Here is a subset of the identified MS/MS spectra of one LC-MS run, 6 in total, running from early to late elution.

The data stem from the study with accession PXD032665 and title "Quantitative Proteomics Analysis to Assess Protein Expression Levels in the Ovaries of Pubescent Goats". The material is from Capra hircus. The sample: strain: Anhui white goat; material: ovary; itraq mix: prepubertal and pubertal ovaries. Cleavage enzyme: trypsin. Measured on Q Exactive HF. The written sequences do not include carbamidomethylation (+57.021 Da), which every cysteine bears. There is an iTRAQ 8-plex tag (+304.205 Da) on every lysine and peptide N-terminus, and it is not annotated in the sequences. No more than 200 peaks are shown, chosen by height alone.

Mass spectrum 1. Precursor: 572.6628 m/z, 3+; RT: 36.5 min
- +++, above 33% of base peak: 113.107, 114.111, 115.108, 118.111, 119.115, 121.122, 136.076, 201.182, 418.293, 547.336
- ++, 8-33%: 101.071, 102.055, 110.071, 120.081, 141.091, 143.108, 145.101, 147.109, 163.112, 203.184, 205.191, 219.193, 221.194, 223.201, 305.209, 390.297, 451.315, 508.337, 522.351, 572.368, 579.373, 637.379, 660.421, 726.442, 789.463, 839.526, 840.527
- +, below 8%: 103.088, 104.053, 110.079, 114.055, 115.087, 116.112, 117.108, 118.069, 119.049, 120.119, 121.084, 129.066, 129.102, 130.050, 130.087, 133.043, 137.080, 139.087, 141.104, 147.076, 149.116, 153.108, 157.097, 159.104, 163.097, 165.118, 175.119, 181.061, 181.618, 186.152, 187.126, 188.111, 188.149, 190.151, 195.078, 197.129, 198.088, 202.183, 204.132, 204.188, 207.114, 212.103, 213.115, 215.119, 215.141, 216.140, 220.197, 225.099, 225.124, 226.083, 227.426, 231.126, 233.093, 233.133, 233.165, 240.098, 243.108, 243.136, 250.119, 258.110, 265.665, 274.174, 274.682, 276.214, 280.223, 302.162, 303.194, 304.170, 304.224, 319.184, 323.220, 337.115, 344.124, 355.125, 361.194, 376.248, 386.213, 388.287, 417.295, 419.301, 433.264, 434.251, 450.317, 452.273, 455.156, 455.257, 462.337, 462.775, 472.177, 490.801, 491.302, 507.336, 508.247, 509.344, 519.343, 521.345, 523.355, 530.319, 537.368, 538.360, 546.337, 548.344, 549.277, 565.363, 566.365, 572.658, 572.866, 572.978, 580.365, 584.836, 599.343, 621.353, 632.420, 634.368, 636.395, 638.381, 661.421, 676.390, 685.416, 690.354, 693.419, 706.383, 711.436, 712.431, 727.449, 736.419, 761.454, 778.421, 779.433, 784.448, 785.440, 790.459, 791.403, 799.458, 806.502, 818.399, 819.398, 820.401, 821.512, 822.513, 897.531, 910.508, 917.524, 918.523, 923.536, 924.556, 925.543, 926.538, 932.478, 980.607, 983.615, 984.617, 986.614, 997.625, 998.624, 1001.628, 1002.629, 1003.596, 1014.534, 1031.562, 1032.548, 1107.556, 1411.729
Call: IEIEQNYAK, firm
Formula: C63[13C]14H126N18[15N]2O23
Precursor error: -2.9 ppm
Order taken from the database: none
Marked peaks:
m/z 101.07: imm Q
m/z 102.06: imm E
m/z 113.11: tag reporter
m/z 114.11: tag reporter
m/z 115.11: tag reporter
m/z 116.11: tag reporter
m/z 117.11: tag reporter
m/z 118.11: tag reporter
m/z 119.12: tag reporter
m/z 120.12: tag reporter
m/z 121.12: tag reporter
m/z 136.08: imm Y
m/z 137.08: imm Y M+1
m/z 305.21: cleaved tag
m/z 390.30: a1
m/z 418.29: b1
m/z 451.32: y1
m/z 519.34: a2
m/z 522.35: y2
m/z 523.36: y2 M+1
m/z 547.34: b2
m/z 548.34: b2 M+1
m/z 572.66: parent^3
m/z 632.42: a3
m/z 660.42: b3
m/z 661.42: b3 M+1
m/z 685.42: y3
m/z 789.46: b4
m/z 790.46: b4 M+1
m/z 799.46: y4
m/z 917.52: b5
m/z 918.52: b5 M+1
m/z 1014.53: b6-NH3
m/z 1031.56: b6

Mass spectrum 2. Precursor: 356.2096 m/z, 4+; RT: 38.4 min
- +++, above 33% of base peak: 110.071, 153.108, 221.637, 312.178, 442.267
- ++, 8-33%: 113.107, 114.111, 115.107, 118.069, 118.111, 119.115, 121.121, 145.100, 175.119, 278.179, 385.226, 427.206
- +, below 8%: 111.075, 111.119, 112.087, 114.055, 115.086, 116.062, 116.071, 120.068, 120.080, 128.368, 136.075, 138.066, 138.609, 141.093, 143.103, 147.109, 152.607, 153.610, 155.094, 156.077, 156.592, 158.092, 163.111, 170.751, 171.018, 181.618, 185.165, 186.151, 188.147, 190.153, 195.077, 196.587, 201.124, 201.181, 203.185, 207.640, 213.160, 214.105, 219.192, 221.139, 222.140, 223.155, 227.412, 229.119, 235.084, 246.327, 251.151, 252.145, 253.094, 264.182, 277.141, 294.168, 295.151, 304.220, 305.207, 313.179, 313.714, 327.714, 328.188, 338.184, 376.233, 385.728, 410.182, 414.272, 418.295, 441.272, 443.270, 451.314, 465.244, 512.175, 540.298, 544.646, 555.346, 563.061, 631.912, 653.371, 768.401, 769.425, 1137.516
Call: HLVDLLDHR, firm
Formula: C56[13C]7H104N19[15N]O17
Precursor error: -0.0 ppm
Order taken from the database: none
Marked peaks:
m/z 110.07: imm H
m/z 111.08: imm H M+1
m/z 112.09: imm R-NH3
m/z 113.11: tag reporter
m/z 114.11: tag reporter
m/z 115.11: tag reporter
m/z 118.11: tag reporter
m/z 119.12: tag reporter
m/z 121.12: tag reporter
m/z 156.59: y2^2
m/z 158.09: y1-NH3
m/z 175.12: y1
m/z 185.17: int LV-CO
m/z 201.12: int DL-CO
m/z 213.16: int LV
m/z 214.11: y3^2
m/z 221.64: b1^2
m/z 222.14: b1^2 M+1
m/z 229.12: int DL
m/z 253.09: int DH
m/z 278.18: b2^2
m/z 294.17: y2-H2O
m/z 295.15: y2-NH3
m/z 312.18: y2
m/z 313.18: y2 M+1
m/z 327.71: b3^2
m/z 328.19: int LVD
m/z 385.23: b4^2
m/z 385.73: b4^2 M+1
m/z 410.18: y3-NH3
m/z 414.27: a1
m/z 427.21: y3
m/z 441.27: int LVDL
m/z 442.27: b1
m/z 443.27: b1 M+1
m/z 540.30: y4
m/z 555.35: b2
m/z 653.37: y5
m/z 768.40: y6

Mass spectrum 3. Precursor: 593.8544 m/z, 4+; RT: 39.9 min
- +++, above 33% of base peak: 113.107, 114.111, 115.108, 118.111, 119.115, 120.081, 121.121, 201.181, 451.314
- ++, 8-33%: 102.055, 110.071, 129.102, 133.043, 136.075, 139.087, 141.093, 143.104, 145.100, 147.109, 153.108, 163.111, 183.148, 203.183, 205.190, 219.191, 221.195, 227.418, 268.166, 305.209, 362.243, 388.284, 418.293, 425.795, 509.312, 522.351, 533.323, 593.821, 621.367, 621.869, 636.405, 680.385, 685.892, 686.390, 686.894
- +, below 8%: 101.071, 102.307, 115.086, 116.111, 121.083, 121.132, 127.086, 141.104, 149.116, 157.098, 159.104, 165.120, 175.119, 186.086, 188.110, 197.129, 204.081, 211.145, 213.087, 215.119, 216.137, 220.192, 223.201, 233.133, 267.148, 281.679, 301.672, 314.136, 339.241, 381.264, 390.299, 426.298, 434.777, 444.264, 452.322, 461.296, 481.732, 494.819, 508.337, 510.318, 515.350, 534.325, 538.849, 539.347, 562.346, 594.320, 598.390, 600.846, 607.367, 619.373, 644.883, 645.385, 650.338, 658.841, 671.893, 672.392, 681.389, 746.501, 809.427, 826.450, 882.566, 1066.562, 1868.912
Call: IDFEKEPLGVNAK, firm
Formula: C87[13C]21H178N25[15N]3O30
Precursor error: +0.2 ppm
Order taken from the database: P7-V10
Marked peaks:
m/z 102.06: imm E
m/z 113.11: tag reporter
m/z 114.11: tag reporter
m/z 115.11: tag reporter
m/z 116.11: tag reporter
m/z 118.11: tag reporter
m/z 119.12: tag reporter
m/z 121.12: tag reporter
m/z 268.17: int PLG
m/z 305.21: cleaved tag
m/z 390.30: a1
m/z 418.29: b1
m/z 451.31: y1
m/z 452.32: y1 M+1
m/z 522.35: y2
m/z 533.32: b2
m/z 534.33: b2 M+1
m/z 619.37: y3-NH3
m/z 621.37: b5^2
m/z 621.87: b5^2 M+1
m/z 636.41: y3
m/z 680.39: b3
m/z 681.39: b3 M+1
m/z 685.89: b6^2
m/z 686.39: b6^2 M+1
m/z 686.89: b6^2 M+2
m/z 809.43: b4

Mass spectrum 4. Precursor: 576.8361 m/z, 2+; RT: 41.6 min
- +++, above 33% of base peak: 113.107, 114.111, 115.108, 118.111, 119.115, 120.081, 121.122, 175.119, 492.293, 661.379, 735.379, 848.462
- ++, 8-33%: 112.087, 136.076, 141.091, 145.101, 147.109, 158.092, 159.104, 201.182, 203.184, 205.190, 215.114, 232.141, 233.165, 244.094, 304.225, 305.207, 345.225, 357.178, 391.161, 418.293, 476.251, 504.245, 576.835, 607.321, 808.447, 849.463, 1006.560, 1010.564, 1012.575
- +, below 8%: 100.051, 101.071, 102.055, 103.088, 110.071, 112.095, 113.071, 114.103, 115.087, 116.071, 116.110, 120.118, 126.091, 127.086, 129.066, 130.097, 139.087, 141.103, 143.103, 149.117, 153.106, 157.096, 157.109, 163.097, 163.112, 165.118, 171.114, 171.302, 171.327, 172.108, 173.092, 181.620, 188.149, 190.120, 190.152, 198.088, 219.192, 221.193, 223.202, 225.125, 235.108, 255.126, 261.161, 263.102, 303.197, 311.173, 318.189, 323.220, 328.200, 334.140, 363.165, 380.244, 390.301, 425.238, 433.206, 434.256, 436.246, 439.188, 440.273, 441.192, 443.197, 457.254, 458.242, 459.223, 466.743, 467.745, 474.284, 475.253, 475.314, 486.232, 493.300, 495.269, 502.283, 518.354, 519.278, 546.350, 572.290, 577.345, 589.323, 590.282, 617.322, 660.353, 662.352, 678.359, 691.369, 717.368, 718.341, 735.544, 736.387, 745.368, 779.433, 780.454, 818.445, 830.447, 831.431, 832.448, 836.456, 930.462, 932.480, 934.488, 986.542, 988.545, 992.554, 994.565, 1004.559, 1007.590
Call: LGADFIGR, firm
Formula: C45[13C]7H85N14[15N]O14
Precursor error: -2.5 ppm
Order taken from the database: none
Marked peaks:
m/z 112.09: imm R-NH3
m/z 113.11: tag reporter
m/z 114.10: tag reporter
m/z 114.11: tag reporter
m/z 115.11: tag reporter
m/z 116.11: tag reporter
m/z 118.11: tag reporter
m/z 119.12: tag reporter
m/z 120.12: tag reporter
m/z 121.12: tag reporter
m/z 157.11: y1-H2O
m/z 158.09: y1-NH3
m/z 175.12: y1
m/z 215.11: y2-NH3
m/z 232.14: y2
m/z 244.09: int GAD
m/z 328.20: y3-NH3
m/z 334.14: int ADF
m/z 345.23: y3
m/z 390.30: a1
m/z 391.16: int GADF
m/z 418.29: b1
m/z 433.21: int DFIG
m/z 474.28: y4-H2O
m/z 475.31: b2
m/z 492.29: y4
m/z 493.30: y4 M+1
m/z 518.35: a3
m/z 546.35: b3
m/z 576.84: parent^2
m/z 590.28: y5-NH3
m/z 607.32: y5
m/z 660.35: y6-H2O
m/z 661.38: b4
m/z 678.36: y6
m/z 717.37: y7-H2O
m/z 718.34: y7-NH3
m/z 735.38: y7
m/z 736.39: y7 M+1
m/z 780.45: a5
m/z 808.45: b5

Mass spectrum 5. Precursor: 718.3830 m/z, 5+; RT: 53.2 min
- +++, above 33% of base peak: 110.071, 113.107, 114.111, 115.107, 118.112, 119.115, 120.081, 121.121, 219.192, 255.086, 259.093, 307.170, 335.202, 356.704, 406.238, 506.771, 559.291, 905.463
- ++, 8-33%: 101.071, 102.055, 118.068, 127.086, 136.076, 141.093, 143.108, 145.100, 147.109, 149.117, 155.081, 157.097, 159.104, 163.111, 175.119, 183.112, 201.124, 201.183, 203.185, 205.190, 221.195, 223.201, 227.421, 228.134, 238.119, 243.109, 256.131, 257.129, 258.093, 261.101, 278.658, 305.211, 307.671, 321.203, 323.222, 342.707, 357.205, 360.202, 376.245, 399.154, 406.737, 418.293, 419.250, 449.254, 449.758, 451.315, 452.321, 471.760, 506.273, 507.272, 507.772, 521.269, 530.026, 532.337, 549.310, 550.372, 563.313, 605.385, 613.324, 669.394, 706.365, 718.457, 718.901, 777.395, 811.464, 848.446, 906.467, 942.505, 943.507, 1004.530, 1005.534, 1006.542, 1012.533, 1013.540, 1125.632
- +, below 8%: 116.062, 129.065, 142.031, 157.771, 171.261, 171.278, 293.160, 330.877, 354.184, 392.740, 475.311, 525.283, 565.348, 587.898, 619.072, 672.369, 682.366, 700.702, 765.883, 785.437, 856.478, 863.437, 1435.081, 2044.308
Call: NHGVVMPDANKENTLNQLVGAAFGAAGQR, firm
Formula: C140[13C]14H251N47[15N]2O47S
Precursor error: -2.8 ppm
Order taken from the database: P7-N13, T14-L18, G24-A26, G27-Q28
Marked peaks:
m/z 101.07: imm Q
m/z 102.06: imm E
m/z 110.07: imm H
m/z 113.11: tag reporter
m/z 114.11: tag reporter
m/z 115.11: tag reporter
m/z 118.11: tag reporter
m/z 119.12: tag reporter
m/z 121.12: tag reporter
m/z 175.12: y1
m/z 228.13: int VGA
m/z 278.66: b2^2
m/z 305.21: cleaved tag
m/z 307.17: b3^2
m/z 307.67: b3^2 M+1
m/z 356.70: b4^2
m/z 357.21: b4^2 M+1
m/z 360.20: y3
m/z 406.24: b5^2
m/z 406.74: b5^2 M+1
m/z 419.25: b1
m/z 471.76: b6^2
m/z 559.29: y6
m/z 613.32: b3
m/z 672.37: b13^3
m/z 706.37: y7
m/z 777.40: y8
m/z 811.46: b5
m/z 848.45: y9
m/z 905.46: y10
m/z 906.47: y10 M+1
m/z 942.51: b6
m/z 943.51: b6 M+1
m/z 1004.53: y11
m/z 1005.53: y11 M+1
m/z 1006.54: y11 M+2

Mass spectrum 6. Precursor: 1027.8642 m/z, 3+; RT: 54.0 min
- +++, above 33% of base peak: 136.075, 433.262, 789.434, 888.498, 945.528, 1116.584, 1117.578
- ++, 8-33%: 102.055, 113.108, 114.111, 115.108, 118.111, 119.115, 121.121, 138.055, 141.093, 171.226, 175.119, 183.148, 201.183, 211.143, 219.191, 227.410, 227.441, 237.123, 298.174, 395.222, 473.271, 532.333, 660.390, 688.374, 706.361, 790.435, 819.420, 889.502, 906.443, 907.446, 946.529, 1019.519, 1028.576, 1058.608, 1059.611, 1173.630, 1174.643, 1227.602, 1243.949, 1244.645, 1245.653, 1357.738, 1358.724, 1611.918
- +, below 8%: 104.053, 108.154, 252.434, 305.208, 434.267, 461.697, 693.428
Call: QVQEVGLDGTETYLQPLSMSQNLAR, firm
Formula: C125[13C]7H217N36[15N]O45S
Precursor error: -1.5 ppm
Order taken from the database: G9-Y13, S20-A24
Marked peaks:
m/z 102.06: imm E
m/z 104.05: imm M
m/z 113.11: tag reporter
m/z 114.11: tag reporter
m/z 115.11: tag reporter
m/z 118.11: tag reporter
m/z 119.12: tag reporter
m/z 121.12: tag reporter
m/z 136.08: imm Y
m/z 175.12: y1
m/z 183.15: int PL-CO
m/z 211.14: int PL
m/z 298.17: int PLS
m/z 433.26: b1
m/z 434.27: b1 M+1
m/z 532.33: b2
m/z 660.39: b3
m/z 688.37: y6
m/z 789.43: b4
m/z 790.44: b4 M+1
m/z 819.42: y7
m/z 888.50: b5
m/z 889.50: b5 M+1
m/z 906.44: y8
m/z 907.45: y8 M+1
m/z 945.53: b6
m/z 946.53: b6 M+1
m/z 1019.52: y9
m/z 1058.61: b7
m/z 1059.61: b7 M+1
m/z 1116.58: y10
m/z 1173.63: b8
m/z 1174.64: b8 M+1
m/z 1227.60: y11-NH3
m/z 1244.65: y11
m/z 1245.65: y11 M+1
m/z 1357.74: y12